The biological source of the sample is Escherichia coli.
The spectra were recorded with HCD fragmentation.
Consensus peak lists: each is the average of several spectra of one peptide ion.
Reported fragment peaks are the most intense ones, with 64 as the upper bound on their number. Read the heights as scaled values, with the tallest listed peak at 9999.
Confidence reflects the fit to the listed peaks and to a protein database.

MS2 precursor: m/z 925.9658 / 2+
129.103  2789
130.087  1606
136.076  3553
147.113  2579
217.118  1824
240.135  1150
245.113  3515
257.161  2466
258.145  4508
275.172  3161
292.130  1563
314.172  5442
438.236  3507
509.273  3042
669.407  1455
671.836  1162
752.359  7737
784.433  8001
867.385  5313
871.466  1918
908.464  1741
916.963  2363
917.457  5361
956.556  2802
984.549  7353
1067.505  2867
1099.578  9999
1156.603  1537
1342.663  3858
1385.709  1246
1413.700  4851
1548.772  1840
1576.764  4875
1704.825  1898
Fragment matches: y(1)-H2O = 129.10, y(1)-NH3 = 130.09, immonium Y = 136.08, y(1) = 147.11, y(2)-H2O = 257.16, y(2)-NH3 = 258.15, y(2) = 275.17, int. YQ = 292.13, y(3) = 438.24, y(4) = 509.27, b(6) = 669.41, b(13)^2+ = 671.84, y(7) = 752.36, b(7) = 784.43, y(8) = 867.39, b(8) = 871.47, parent-H2O^2+ = 916.96, parent-NH3^2+ = 917.46, a(9) = 956.56, b(9) = 984.55, y(10) = 1067.51, b(10) = 1099.58, b(11) = 1156.60, b(13) = 1342.66, a(14) = 1385.71, b(14) = 1413.70, a(15) = 1548.77, b(15) = 1576.76, b(16) = 1704.83
Best candidate: RVAQTLDSIN(+0.98)GGEAYQK (secure)
Chemical formula: C78H127N23O29; Monoisotopic mass: 1849.9170 Da; Matched intensity: 88%; Cleavages seen: 10 of 16; Source protein: Glutamate--cysteine ligase (gshA, P0A6W9); Location: 415-431; Residues whose order the peaks leave open: R1-L6, G12-E13